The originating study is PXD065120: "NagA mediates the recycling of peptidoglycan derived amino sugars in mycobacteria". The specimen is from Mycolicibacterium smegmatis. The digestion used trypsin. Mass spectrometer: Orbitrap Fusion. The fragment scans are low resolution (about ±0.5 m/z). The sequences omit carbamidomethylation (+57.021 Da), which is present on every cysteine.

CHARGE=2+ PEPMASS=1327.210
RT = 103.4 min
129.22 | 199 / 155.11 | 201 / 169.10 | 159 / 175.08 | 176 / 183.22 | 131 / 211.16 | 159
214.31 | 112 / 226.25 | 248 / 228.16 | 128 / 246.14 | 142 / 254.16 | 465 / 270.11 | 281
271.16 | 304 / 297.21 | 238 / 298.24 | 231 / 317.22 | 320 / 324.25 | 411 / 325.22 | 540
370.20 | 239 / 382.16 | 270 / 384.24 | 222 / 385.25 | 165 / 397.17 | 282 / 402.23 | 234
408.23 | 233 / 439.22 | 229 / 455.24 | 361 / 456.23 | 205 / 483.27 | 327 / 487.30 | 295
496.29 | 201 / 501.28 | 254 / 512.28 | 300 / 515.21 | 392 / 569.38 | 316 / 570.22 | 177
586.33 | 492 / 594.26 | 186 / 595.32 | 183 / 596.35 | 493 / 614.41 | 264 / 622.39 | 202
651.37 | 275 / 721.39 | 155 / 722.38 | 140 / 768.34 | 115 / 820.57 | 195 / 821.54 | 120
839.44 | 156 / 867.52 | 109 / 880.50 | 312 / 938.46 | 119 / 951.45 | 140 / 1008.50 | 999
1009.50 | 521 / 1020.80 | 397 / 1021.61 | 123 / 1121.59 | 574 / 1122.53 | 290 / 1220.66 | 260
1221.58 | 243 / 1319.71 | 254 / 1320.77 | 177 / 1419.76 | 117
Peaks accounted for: y1 at 175.08 | y2 at 246.14 | y3 at 317.22 | y5 at 594.26 | y6 at 651.37 | y7 at 722.38 | y9 at 880.50 | y10 at 951.45 | y11 at 1008.50 | y12 at 1121.59 | y13 at 1220.66 | y14 at 1319.71 | y22^2 at 1020.80 | b3 at 270.11 | b6 at 515.21 | b7 at 614.41 | b9 at 768.34 | b10 at 867.52 | b11 at 938.46 | y2-H2O at 228.16 | b4-NH3 at 384.24 | b7-H2O at 596.35 | a2 at 129.22 | a6 at 487.30 | a7 at 586.33 | a10 at 839.44 | y11 13C at 1009.50 | y12 13C at 1122.53 | y13 13C at 1221.58 | y14 13C at 1320.77
Sequence: GVLMGGVPGVAPAEVVVIGAGTAGYNAAR - confident, 98%
Mods: none
Molecular formula: C117H193N33O35S
Calculated mass: 2652.4058 Da
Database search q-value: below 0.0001
Protein match: Alanine dehydrogenase (ald, A0QVQ8)
Location: 157-185
Order taken from the database: G1-L3, M4-G6, P8-G9, P12-V15, G21-T22, Y25-N26